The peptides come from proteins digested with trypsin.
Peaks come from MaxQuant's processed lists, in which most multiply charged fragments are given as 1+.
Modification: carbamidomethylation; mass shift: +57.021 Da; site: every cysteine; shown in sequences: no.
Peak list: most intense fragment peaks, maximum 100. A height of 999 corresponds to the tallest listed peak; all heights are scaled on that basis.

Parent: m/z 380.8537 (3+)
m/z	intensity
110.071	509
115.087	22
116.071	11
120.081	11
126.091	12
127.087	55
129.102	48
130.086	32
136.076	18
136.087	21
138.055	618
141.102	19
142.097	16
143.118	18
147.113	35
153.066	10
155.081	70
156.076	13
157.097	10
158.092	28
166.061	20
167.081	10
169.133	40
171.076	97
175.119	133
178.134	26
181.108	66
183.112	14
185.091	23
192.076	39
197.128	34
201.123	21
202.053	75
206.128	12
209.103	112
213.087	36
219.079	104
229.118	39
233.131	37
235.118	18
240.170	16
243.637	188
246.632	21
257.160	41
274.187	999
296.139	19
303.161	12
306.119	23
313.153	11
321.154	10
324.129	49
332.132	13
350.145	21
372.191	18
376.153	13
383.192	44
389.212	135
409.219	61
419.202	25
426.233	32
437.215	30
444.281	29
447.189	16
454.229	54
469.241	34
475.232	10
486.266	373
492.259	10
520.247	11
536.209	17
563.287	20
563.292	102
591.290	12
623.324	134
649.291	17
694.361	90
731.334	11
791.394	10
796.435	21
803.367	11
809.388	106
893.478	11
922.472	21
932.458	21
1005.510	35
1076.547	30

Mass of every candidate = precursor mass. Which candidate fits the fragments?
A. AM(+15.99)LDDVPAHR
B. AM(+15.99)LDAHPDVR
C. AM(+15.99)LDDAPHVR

Answer: B (AM(+15.99)LDAHPDVR).

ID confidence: 99%
Peak labels: 175.12 = y1, 274.19 = y2, 389.21 = y3, 486.27 = y4, 243.64 = y4(2+), 623.32 = y5, 694.36 = y6, 809.39 = y7, 922.47 = y8, 219.08 = b2, 447.19 = b4, 158.09 = y1-NH3, 257.16 = y2-NH3, 372.19 = y3-NH3, 469.24 = y4-NH3, 303.16 = y5-H2O(2+), 1005.51 = y9-CH4SO, 155.08 = b2-CH4SO, 383.19 = b4-CH4SO, 454.23 = b5-CH4SO, 591.29 = b6-CH4SO, 803.37 = b8-CH4SO, 181.11 = int AH-CO, 185.09 = int PD-CO, 201.12 = int LD-CO, 209.10 = int AH, 213.09 = int PD, 229.12 = int LD, 235.12 = int HP, 324.13 = int DAH, 350.15 = int HPD, 376.15 = int M(+15.99)LD, 437.22 = int LDAH, 110.07 = immonium H